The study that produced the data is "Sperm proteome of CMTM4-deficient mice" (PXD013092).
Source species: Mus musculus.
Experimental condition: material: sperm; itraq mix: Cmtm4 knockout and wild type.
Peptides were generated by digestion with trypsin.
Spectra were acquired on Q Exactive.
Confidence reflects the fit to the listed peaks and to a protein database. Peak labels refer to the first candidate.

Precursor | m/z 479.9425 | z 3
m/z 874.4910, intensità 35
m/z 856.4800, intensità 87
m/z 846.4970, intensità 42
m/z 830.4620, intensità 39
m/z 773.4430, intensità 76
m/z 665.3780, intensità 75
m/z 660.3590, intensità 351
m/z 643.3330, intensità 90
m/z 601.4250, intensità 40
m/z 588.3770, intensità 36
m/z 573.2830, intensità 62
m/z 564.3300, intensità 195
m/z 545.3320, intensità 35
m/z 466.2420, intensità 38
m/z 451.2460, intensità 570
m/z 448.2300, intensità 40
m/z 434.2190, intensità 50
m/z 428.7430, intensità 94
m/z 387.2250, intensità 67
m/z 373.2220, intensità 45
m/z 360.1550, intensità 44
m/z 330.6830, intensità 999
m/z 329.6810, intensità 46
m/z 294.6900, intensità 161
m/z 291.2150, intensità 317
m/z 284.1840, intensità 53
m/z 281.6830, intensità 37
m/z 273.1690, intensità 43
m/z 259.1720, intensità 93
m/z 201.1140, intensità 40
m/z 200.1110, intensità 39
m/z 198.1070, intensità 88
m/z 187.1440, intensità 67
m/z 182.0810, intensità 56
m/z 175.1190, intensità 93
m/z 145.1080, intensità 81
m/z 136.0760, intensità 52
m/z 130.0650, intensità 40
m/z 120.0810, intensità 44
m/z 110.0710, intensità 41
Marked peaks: 291.2150 is y1 +K(+144.10), 451.2460 is y2 +C(+57.02), 564.3300 is y3 +L, 665.3780 is y4 +T, 545.3320 is b3 +(+144.10)-RPF, 273.1690 is b3++, 660.3590 is b4 +D, 330.6830 is b4++, 773.4430 is b5 +L, 387.2250 is b5++, 874.4910 is b6 +T, 434.2190 is y2-NH3, 643.3330 is b4-NH3, 856.4800 is b6-H2O, 428.7430 is b6-H2O++, 846.4970 is a6, 360.1550 is int PFD, 120.0810 is immonium F, 145.1080 is tag ion
Sequence: (+144.10)-RPFDLTLC(+57.02)K(+144.10) (0.99)
Chemical formula: C59[13C]6H108N16[15N]2O16S; Theoretical neutral mass: 1436.8053 Da; Mass error: +0.2 ppm; Bond coverage: 6 of 8; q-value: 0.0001; Taxon: Mus musculus; Precursor neutral mass: 1436.806 Da; Cleavage: one end was not made by the enzyme; Order taken from the database: R1-F3